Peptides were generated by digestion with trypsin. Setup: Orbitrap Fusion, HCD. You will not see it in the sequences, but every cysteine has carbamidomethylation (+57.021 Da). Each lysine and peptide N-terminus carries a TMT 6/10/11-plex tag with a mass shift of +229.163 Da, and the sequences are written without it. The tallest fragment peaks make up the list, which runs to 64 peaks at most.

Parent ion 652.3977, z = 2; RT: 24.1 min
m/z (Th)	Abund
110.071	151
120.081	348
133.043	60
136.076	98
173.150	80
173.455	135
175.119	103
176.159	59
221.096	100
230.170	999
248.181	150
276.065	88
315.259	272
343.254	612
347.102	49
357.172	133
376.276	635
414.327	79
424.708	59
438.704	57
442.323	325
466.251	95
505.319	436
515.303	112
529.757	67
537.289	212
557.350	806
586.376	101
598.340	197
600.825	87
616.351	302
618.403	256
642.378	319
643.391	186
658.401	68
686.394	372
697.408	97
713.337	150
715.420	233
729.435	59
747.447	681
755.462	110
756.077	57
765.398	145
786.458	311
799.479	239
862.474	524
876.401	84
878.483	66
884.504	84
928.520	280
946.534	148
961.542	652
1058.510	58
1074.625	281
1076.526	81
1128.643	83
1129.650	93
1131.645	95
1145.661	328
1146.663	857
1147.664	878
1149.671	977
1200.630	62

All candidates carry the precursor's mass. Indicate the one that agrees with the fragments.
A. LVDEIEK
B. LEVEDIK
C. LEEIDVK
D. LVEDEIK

A fits best.

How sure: 99%
Peak annotations:
230.170: intact tag
315.259: a_1+
343.254: b_1+
376.276: y_1+
414.327: a_2+
442.323: b_2+
505.319: y_2+
557.350: b_3+
618.403: y_3+
643.391: p-H2O++
658.401: a_4+
686.394: b_4+
729.435: y_4-H2O+
747.447: y_4+
799.479: b_5+
862.474: y_5+
928.520: b_6+
961.542: y_6+